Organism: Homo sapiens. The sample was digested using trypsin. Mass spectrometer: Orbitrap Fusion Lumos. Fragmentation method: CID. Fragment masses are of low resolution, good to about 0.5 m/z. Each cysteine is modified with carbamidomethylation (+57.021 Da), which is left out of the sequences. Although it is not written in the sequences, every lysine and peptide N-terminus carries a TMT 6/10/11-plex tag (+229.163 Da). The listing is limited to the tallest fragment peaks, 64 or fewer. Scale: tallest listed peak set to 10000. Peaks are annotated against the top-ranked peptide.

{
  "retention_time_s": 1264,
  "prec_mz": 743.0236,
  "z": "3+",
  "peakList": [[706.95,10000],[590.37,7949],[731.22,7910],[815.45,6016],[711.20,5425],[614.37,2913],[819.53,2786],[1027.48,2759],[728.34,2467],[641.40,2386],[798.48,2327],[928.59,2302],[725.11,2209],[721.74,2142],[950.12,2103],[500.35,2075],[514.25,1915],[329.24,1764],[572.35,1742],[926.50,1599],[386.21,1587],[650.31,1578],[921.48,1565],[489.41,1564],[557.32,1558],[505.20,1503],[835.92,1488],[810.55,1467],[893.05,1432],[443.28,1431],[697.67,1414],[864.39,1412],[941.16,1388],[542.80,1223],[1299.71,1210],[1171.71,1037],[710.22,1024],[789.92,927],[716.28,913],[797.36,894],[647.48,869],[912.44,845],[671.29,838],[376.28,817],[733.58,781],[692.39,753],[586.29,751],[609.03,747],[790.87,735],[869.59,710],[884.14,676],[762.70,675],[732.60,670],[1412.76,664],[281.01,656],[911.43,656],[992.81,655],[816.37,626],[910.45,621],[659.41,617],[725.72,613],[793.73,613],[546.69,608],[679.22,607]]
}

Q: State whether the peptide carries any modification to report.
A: Nope.

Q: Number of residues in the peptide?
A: Residues: 23.

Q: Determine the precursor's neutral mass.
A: 2226.049 Da, which is the difference m/z − 1.00728 multiplied by 3.

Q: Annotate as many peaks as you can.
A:
329.24	y(3) +PGR
386.21	y(4) +G
443.28	y(5) +G
500.35	y(6) +G
557.32	y(7) +G
614.37	y(8) +G
728.34	y(9) +N
815.45	y(10) +S
928.59	y(11) +L
819.53	y(19)(2+)
489.41	b(3) +DGS
590.37	b(4) +T
1027.48	b(9)
542.80	b(10)(2+) +G
1171.71	b(11) +S
586.29	b(11)(2+)
1299.71	b(12) +Q
650.31	b(12)(2+)
1412.76	b(13) +L
706.95	b(13)(2+)
835.92	b(16)(2+) +SNG
864.39	b(17)(2+) +G
893.05	b(18)(2+) +G
921.48	b(19)(2+) +G
950.12	b(20)(2+) +G
797.36	y(10)-H2O
910.45	y(11)-H2O
911.43	y(11)-NH3
733.58	y(17)-H2O(2+)
810.55	y(19)-H2O(2+)
641.40	b(12)-H2O(2+)
884.14	b(18)-H2O(2+)
912.44	b(19)-H2O(2+)
941.16	b(20)-H2O(2+)
659.41	a(5)
572.35	y(13)(2+) or b(4)-H2O
798.48	b(15)-H2O(2+) or y(10)-NH3
816.37	y(10) 13C

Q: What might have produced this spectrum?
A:
- DGSTPGPGEGSQLSNGGGGGPGR - very strong

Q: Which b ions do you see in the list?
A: b3, b4, b9, b10, b11, b12, b13, b16, b17, b18, b19 and b20.

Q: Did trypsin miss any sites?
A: No missed sites.

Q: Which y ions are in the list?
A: y3, y4, y5, y6, y7, y8, y9, y10, y11 and y19.